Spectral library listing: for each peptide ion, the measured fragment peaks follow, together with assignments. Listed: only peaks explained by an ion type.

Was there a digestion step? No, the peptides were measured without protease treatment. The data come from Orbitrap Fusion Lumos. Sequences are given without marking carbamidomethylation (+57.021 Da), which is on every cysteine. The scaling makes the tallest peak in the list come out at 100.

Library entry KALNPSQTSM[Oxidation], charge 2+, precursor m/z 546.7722
#1 166.053; 100 (y1)
#2 189.086; 14 (y2-CH4SO)
#3 200.139; 9 (b2)
#4 212.102; 4 (int(NP))
#5 235.074; 11 (y2-H2O)
#6 253.084; 74 (y2)
#7 295.138; 5 (int(PSQ-H2O))
#8 295.212; 4 (b3-H2O)
#9 313.149; 10 (int(PSQ))
#10 313.222; 11 (b3)
#11 336.120; 5 (y3-H2O)
#12 354.131; 22 (y3)
#13 410.238; 60 (b4-NH3)
#14 414.197; 8 (int(PSQT))
#15 427.265; 25 (b4)
#16 496.321; 5 (a5)
#17 524.315; 4 (b5)
#18 569.221; 5 (y5)
#19 593.337; 5 (b6-H2O)
#20 602.277; 5 (y6-CH4SO)
#21 611.350; 18 (b6)
#22 648.266; 9 (y6-H2O)
#23 666.274; 56 (y6)
#24 721.397; 15 (b7-H2O)
#25 722.385; 9 (b7-NH3)
#26 739.408; 45 (b7)
#27 780.316; 7 (y7)
#28 812.459; 5 (a8)
#29 822.443; 25 (b8-H2O)
#30 823.431; 9 (b8-NH3)
#31 840.454; 63 (b8)
#32 899.494; 7 (a9)
#33 909.476; 39 (b9-H2O)
#34 927.486; 65 (b9)
Estimated confidence: 99%